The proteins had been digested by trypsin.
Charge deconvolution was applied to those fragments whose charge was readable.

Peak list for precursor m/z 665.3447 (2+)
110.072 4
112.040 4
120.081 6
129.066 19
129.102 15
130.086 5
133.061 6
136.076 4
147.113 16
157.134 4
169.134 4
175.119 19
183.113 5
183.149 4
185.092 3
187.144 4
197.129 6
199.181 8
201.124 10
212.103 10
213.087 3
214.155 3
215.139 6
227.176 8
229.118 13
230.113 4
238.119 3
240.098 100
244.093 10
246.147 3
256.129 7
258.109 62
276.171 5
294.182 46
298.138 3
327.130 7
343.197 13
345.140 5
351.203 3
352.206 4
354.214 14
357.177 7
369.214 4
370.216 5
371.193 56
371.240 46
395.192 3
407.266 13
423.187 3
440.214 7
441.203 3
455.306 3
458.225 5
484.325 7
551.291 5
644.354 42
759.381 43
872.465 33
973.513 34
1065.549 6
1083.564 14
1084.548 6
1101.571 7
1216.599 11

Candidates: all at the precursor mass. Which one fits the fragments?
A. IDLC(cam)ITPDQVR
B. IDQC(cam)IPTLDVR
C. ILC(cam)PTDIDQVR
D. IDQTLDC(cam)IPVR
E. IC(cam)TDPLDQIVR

Final answer: D, IDQTLDC(cam)IPVR. Matched b and y ions stand at 5 for A, 7 for B, 3 for C, 13 for D and 2 for E.

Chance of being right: 0.99
Ions assigned: 169.134 [int(PV-CO)], 175.119 [y1], 187.144 [int(TL-CO)], 197.129 [int(PV)], 201.124 [a2], 212.103 [int(QT-H2O)], 215.139 [int(TL)], 229.118 [b2], 230.113 [int(QT)], 244.093 [int(DQ)], 327.130 [int(DQT-H2O)], 343.197 [int(QTL)], 345.140 [int(DQT)], 354.214 [y3-NH3], 357.177 [b3], 371.193 [y6-H2O++], 371.240 [y3], 440.214 [b4-H2O], 441.203 [b4-NH3], 458.225 [b4], 484.325 [y4], 551.291 [y9++], 644.354 [y5], 759.381 [y6], 872.465 [y7], 973.513 [y8], 1083.564 [y9-H2O], 1084.548 [y9-NH3], 1101.571 [y9], 1216.599 [y10]